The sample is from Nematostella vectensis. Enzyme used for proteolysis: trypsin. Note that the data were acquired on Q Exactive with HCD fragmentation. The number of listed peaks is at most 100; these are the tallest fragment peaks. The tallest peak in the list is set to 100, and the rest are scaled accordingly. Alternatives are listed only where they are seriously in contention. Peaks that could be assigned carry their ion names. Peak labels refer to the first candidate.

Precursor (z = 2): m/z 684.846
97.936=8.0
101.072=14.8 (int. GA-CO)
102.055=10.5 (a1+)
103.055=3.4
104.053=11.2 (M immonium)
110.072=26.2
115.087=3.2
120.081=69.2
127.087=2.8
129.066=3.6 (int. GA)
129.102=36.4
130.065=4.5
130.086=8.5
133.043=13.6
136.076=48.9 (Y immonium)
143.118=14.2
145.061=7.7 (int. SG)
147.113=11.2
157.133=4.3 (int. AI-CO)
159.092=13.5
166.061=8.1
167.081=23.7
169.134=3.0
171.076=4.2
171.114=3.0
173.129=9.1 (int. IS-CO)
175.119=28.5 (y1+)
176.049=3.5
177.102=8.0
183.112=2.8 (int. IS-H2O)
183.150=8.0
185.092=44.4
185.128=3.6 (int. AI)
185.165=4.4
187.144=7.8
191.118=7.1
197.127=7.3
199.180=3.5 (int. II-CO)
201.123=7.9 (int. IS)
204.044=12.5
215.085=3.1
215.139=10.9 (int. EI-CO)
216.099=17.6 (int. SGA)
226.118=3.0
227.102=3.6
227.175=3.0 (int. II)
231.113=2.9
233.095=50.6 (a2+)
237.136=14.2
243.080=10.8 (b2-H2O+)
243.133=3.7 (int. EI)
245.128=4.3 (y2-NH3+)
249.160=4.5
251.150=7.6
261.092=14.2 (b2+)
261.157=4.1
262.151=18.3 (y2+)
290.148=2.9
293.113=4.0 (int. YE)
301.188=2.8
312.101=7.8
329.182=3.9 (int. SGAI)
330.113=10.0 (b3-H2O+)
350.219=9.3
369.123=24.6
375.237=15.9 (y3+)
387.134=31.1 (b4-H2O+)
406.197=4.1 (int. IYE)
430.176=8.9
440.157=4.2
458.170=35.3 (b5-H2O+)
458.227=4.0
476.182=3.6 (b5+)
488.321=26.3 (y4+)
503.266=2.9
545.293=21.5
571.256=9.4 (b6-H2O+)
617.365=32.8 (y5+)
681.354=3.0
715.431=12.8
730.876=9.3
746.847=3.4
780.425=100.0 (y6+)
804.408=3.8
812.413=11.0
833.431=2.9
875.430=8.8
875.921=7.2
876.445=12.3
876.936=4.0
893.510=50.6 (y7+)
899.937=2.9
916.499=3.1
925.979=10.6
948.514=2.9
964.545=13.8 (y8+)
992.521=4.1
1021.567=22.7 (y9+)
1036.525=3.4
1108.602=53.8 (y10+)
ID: EMSGAIYEIISR (0.99)
Source protein: FACT complex subunit SSRP1 (NEMVEDRAFT_v1g110962, A7SAG6)
Precursor neutral mass: 1367.677 Da